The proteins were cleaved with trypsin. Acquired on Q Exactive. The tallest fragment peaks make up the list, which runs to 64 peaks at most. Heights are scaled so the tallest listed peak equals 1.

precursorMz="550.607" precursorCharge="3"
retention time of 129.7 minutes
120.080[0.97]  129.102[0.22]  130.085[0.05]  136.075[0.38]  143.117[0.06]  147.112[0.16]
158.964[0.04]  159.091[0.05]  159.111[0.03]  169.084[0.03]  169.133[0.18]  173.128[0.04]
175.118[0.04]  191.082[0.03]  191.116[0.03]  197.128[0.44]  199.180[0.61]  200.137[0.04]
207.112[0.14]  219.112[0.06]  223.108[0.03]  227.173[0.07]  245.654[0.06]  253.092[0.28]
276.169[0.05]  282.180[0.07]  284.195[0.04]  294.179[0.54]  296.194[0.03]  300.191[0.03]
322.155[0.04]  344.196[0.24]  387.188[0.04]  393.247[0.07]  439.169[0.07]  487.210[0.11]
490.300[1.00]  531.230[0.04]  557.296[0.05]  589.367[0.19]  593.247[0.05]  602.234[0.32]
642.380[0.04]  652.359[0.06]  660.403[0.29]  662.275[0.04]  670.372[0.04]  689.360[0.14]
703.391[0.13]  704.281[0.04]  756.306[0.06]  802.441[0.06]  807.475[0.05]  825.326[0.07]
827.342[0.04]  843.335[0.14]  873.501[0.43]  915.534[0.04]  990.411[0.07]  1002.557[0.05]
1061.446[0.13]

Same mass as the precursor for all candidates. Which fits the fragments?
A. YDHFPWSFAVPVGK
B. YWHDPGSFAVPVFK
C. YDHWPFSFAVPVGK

Best fit: B
The counts of b and y ions that match are 1 for A, 16 for B and 2 for C.

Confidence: high
Marked peaks:
  120.080 imm F
  129.102 y1-H2O
  130.085 y1-NH3
  136.075 imm Y
  147.112 y1
  159.091 imm W
  191.116 int. FA-CO
  197.128 y3++
  219.112 int. FA
  245.654 y4++
  253.092 int. HD
  276.169 y2-H2O
  294.179 y2
  296.194 int. VPV
  322.155 a2
  344.196 int. PVF
  393.247 y3
  439.169 int. WHD
  487.210 b3
  490.300 y4
  531.230 b9++
  589.367 y5
  602.234 b4
  660.403 y6
  756.306 b6
  807.475 y7
  825.326 b7-H2O
  843.335 b7
  990.411 b8
  1061.446 b9